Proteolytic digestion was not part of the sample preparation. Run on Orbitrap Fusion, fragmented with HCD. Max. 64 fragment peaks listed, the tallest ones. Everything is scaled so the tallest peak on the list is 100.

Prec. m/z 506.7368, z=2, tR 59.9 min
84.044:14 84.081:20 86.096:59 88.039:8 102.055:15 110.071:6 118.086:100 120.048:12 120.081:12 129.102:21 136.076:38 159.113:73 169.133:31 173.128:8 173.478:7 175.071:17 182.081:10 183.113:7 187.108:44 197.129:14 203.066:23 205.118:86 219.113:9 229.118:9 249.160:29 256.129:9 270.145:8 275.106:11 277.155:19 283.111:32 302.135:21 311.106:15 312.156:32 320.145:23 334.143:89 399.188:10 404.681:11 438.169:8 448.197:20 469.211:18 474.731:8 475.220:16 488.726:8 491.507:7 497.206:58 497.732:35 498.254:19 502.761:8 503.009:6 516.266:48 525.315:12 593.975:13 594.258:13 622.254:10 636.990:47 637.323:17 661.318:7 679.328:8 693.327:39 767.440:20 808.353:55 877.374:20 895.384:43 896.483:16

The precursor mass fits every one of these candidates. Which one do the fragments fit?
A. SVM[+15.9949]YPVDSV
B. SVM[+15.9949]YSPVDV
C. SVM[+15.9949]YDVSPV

Pick A, SVM[+15.9949]YPVDSV. The number of matched b and y ions is 12 for A, 7 for B and 7 for C.

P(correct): 0.99
Explained peaks:
mz,ion
88.039,imm. D
118.086,y1+
136.076,imm. Y
159.113,a2+
169.133,PV-CO internal
175.071,DS-CO internal
187.108,b2+
197.129,PV internal
203.066,DS internal
205.118,y2+
270.145,b3-CH4SO+
283.111,M[+15.9949]Y-CO internal
302.135,y3-H2O+
311.106,M[+15.9949]Y internal
312.156,PVD internal
320.145,y3+
334.143,b3+
399.188,PVDS internal
469.211,a4+
475.220,YPVD internal
497.206,b4+
497.732,precursor-H2O++
498.254,y5-H2O+
516.266,y5+
594.258,b5+
661.318,y6-H2O+
679.328,y6+
693.327,b6+
808.353,b7+
877.374,b8-H2O+
895.384,b8+